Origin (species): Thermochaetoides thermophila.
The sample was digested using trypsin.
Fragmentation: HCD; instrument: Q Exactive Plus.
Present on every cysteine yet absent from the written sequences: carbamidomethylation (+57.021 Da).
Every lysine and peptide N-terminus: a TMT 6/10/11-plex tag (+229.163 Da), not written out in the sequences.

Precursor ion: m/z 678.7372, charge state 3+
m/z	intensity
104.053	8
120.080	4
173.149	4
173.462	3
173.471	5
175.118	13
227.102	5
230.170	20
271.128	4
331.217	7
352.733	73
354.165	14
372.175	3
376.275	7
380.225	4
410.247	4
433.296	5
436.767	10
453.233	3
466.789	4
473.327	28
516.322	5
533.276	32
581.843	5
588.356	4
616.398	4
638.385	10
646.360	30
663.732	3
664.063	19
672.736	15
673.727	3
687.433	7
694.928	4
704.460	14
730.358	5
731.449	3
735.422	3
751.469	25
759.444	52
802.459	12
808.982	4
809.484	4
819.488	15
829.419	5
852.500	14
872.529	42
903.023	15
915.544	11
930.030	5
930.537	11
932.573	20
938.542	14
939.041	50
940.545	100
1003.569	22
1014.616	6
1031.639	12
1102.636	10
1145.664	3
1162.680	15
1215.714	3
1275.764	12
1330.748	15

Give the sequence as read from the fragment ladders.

The neutral mass of the precursor (m/z 678.7372, 3+) is 2033.190 Da.

y series (read from the C-terminus; start 19.018, water plus a proton):
y1 175.118: +156.100 = R
y? 704.460: +529.342 = a stretch of undetermined residues
y? 819.488: +115.028 = D
y? 932.573: +113.085 = L/I
y? 1031.639: +99.066 = V
y? 1162.680: +131.041 = M
y? 1275.764: +113.084 = L/I
From the last y ion to the whole peptide (MH+): 758.43 = a stretch of undetermined residues

b ions read from the N-terminal end; the starting point is a proton (1.007):
b1 331.217: +330.210 = T with the terminal +229.16
b3 533.276: +202.059 = a mass that would fit A + M, or D + S
b4 646.360: +113.084 = L/I
b5 759.444: +113.084 = L/I
b6 872.529: +113.085 = L/I
b7 1003.569: +131.040 = M
b8 1102.636: +99.067 = V
b9 1215.714: +113.078 = L/I
b10 1330.748: +115.034 = D

Reading, N- to C-terminus: T[202.059 Da]LLLMVLD[529.342 Da]R (unresolved stretches are given as masses). Any L could be I.

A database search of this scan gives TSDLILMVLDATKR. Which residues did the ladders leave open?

The gap of 202.059 is SD, calculated 202.059.
The gap of 529.342 is ATK[TMT6plex], calculated 529.343.
Whole peptide: calculated 2033.196 Da, measured 2033.190.

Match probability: 99%
Fragment annotation: 175.118 = y1 | 704.460 = y4 | 352.733 = y4^2 | 819.488 = y5 | 410.247 = y5^2 | 932.573 = y6 | 466.789 = y6^2 | 1031.639 = y7 | 516.322 = y7^2 | 1162.680 = y8 | 581.843 = y8^2 | 1275.764 = y9 | 638.385 = y9^2 | 694.928 = y10^2 | 751.469 = y11^2 | 808.982 = y12^2 | 852.500 = y13^2 | 331.217 = b1 | 533.276 = b3 | 646.360 = b4 | 759.444 = b5 | 872.529 = b6 | 1003.569 = b7 | 1102.636 = b8 | 1215.714 = b9 | 1330.748 = b10 | 616.398 = y3-NH3 | 687.433 = y4-NH3 | 802.459 = y5-NH3 | 915.544 = y6-NH3 | 1014.616 = y7-NH3 | 731.449 = a5 | 672.736 = prec-H2O^3 | 104.053 = imm M | 230.170 = tag ion | 809.484 = y12^2+i